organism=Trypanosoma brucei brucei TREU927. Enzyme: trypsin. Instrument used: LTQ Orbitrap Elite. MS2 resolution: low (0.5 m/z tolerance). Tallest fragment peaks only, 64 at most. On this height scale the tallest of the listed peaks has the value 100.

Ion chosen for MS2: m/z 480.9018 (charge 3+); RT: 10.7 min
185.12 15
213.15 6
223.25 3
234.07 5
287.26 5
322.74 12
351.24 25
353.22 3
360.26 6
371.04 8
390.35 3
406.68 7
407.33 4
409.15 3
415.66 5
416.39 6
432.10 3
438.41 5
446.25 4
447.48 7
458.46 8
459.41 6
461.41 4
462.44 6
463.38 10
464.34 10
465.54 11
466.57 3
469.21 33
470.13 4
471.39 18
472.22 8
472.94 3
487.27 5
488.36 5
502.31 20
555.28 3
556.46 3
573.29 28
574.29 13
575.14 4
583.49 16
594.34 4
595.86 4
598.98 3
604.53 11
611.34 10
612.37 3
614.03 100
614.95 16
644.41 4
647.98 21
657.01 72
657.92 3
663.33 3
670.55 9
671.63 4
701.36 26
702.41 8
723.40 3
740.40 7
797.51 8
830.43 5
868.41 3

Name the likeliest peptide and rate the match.
KFSTFEGAAMHSK
Posterior probability: 0.99

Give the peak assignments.
  234.07 y2
  322.74 y6^2
  351.24 y7^2
  353.22 y3-18
  371.04 b6^2 or y3
  446.25 b4-18
  502.31 y4
  555.28 y5-18
  573.29 y5
  574.29 y5 isotope
  583.49 y11^2
  594.34 b5-17
  604.53 b11^2
  611.34 b5
  612.37 b5 isotope
  644.41 y6
  647.98 b12^2 or y12-18^2
  657.01 y12^2
  701.36 y7
  702.41 y7 isotope
  740.40 b6
  797.51 b7
  830.43 y8
  868.41 b8